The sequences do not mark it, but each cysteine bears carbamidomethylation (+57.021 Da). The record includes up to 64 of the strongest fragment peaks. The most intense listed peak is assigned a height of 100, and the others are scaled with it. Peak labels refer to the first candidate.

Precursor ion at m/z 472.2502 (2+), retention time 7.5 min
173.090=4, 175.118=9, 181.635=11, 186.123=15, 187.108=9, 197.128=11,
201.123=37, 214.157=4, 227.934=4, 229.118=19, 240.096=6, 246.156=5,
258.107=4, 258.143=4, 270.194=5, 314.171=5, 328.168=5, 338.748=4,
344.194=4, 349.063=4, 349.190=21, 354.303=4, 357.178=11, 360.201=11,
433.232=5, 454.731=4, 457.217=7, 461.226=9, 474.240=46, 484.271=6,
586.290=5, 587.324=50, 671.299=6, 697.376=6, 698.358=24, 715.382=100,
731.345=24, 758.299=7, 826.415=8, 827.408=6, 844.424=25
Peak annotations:
* 715.382 = y6
* 587.324 = y5
* 474.240 = y4
* 201.123 = a2
* 844.424 = y7
* 229.118 = b2
* 357.178 = b3
* 360.201 = y3
* 175.118 = y1
* 826.415 = y7-H2O
* 457.217 = y4-NH3
* 240.096 = internal EQ-H2O
* 246.156 = y2
* 258.107 = internal EQ
Plausible peptides: {"VEQINNAR": 0.99}
Precursor error: -2.6 ppm

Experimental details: Taxon: Saccharomyces cerevisiae. Sample details: strain: BY4741; material: isolated vacuoles; genotype: wild type; time: stationary phase. Cleaved with trypsin. Instrument: Orbitrap Eclipse (fragmentation by HCD).